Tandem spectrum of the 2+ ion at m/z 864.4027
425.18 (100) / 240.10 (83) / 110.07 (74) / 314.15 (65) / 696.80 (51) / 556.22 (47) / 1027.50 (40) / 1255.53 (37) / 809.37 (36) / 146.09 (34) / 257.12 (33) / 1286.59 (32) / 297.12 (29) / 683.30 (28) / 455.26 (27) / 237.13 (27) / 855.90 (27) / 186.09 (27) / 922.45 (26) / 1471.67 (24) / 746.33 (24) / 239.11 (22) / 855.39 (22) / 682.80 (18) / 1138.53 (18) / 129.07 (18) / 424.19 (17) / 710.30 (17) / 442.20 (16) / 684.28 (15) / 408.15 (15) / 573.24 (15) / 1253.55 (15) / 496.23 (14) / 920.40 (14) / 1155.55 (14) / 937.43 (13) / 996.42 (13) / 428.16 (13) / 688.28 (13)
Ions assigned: {"y4": 455.26, "y9": 1027.50, "y10": 1155.55, "y11": 1286.59, "y13": 1471.67, "b2": 257.12, "b3": 314.15, "b4": 442.20, "b5": 573.24, "y10-NH3": 1138.53, "b2-H2O": 239.11, "b2-NH3": 240.10, "b3-NH3": 297.12, "b4-H2O": 424.19, "b4-NH3": 425.18, "b5-NH3": 556.22, "b6-NH3": 684.28, "b9-H2O": 996.42, "b11-H2O": 1255.53, "b12-H2O++": 696.80, "b13-H2O++": 746.33, "p-H2O++": 855.39, "internal-QG": 186.09, "internal-HV": 237.13, "internal-MQHV": 496.23, "Imm-H": 110.07, "p-H2O++ iso1": 855.90}
Best candidate: QQGQMQGQQMQHVIS [0.90]
PTMs: none | Elemental formula: C69H114N24O24S2 | Precursor mass error: +1.7 ppm | Backbone bonds with an ion: 6 of 14 | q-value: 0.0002 | Cleavage: one end was not made by the enzyme | Order not fixed by the main ion series: G7-Q11, H12-S15

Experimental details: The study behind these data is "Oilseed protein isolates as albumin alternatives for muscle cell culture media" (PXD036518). Experimental condition: organism: Brassica napus; material: rapeseed protein isolate; extract: alkaline extraction, acid precipitation, soluble at pH 7.2, ultrafiltration 3 kDa. The peptides come from proteins digested with trypsin. Instrument = Orbitrap Exploris 480; fragmentation = HCD.